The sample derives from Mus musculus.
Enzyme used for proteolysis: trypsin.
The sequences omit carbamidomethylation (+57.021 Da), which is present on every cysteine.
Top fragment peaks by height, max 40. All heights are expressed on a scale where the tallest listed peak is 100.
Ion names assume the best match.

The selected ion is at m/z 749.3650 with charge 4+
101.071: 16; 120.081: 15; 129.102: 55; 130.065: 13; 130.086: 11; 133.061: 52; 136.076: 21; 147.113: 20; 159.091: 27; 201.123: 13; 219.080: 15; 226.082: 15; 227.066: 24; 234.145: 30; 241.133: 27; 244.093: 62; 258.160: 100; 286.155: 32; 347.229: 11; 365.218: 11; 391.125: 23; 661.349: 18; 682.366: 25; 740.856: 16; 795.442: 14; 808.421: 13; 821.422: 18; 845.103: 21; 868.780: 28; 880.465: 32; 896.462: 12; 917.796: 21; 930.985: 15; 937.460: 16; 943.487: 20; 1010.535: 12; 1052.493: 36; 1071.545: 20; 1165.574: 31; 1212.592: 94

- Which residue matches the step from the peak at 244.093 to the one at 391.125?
  For a gap of 147.032, the match is methionine (M) with oxidation, with residue mass 147.035.

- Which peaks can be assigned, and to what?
  101.071 [Imm-Q]; 120.081 [Imm-F]; 129.102 [y1-H2O]; 130.086 [y1-NH3]; 147.113 [y1]; 201.123 [internal LS]; 219.080 [internal M(+15.99)A]; 226.082 [b2-H2O]; 227.066 [b2-NH3]; 234.145 [y2]; 244.093 [b2]; 347.229 [y3]; 391.125 [b3]; 661.349 [y6]; 808.421 [y7]; 821.422 [y21^3]; 845.103 [y22^3]; 868.780 [y23^3]; 880.465 [y15^2]; 917.796 [y24^3]; 930.985 [y16^2]; 937.460 [y8]; 1052.493 [y9]; 1165.574 [y10]

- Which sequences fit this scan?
  DQM(+15.99)AATEQDKTPLQQKLDEFGEQLSK 0.99

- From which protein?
  Sarcoplasmic/endoplasmic reticulum calcium ATPase 1 (Atp2a1, Q8R429), residues 237 to 262.

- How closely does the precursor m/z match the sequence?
  Calc. m/z 749.3645, error +0.7 ppm.

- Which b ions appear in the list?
  b2 and b3.

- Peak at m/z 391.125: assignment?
  Identity of m/z 391.125: b3 - the first 3 residues (DQM), charge 1+.